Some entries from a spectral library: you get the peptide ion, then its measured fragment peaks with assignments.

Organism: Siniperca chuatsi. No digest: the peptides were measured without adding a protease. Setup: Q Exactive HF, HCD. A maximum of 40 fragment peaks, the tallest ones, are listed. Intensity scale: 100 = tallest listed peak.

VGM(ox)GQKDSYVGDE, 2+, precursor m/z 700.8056
1081.497: 7 = b10
1017.503: 6 = b10-CH4SO
982.425: 26 = b9
964.420: 5 = b9-H2O
918.431: 12 = b9-CH4SO
819.368: 6 = b8
786.399: 6
650.315: 5
593.292: 9
489.210: 6 = b5
477.722: 17
472.278: 11
419.178: 13 = y4
320.110: 19 = y3
302.100: 6 = y3-H2O
284.088: 6
272.124: 15 = int(VGD)
263.088: 31 = y2
245.077: 12 = y2-H2O
244.167: 6
240.133: 13 = b3-CH4SO
227.103: 5
226.155: 8
217.082: 12
216.874: 7
202.064: 8
200.139: 7
189.087: 8
187.108: 7
173.056: 19 = int(GD)
169.097: 11
157.097: 7 = b2
148.060: 77 = y1
145.061: 5 = int(GD-CO)
136.076: 19 = imm(Y)
130.050: 13 = y1-H2O
129.102: 100 = a2
110.072: 17
102.055: 16 = imm(E)
101.071: 6 = imm(Q)
ID confidence: 99%